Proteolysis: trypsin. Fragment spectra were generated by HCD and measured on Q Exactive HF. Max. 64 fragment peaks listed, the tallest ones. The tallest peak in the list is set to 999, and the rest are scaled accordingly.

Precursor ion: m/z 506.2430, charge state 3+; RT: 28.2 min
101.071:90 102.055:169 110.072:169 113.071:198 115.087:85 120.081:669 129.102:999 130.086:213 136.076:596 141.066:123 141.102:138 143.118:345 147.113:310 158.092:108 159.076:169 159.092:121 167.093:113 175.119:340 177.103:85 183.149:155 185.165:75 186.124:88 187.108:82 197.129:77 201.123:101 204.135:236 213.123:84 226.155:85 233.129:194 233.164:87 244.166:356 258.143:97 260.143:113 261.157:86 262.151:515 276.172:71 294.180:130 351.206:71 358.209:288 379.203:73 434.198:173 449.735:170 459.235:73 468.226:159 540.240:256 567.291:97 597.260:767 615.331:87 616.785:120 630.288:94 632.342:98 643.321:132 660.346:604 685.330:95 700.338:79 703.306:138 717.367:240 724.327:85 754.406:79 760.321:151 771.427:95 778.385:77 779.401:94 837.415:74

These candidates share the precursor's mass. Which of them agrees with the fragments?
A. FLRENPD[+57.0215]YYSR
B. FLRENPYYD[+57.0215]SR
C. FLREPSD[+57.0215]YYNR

B, namely FLRENPYYD[+57.0215]SR.

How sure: 90%
Fragment annotation:
175.119: y1+
262.151: y2+
434.198: y3+
597.260: y4+
760.321: y5+
685.330: y10++
261.157: b2+
660.346: b5+
379.203: b6++
158.092: y1-NH3+
643.321: b5-NH3+
233.164: a2+
102.055: imm. E
120.081: imm. F
136.076: imm. Y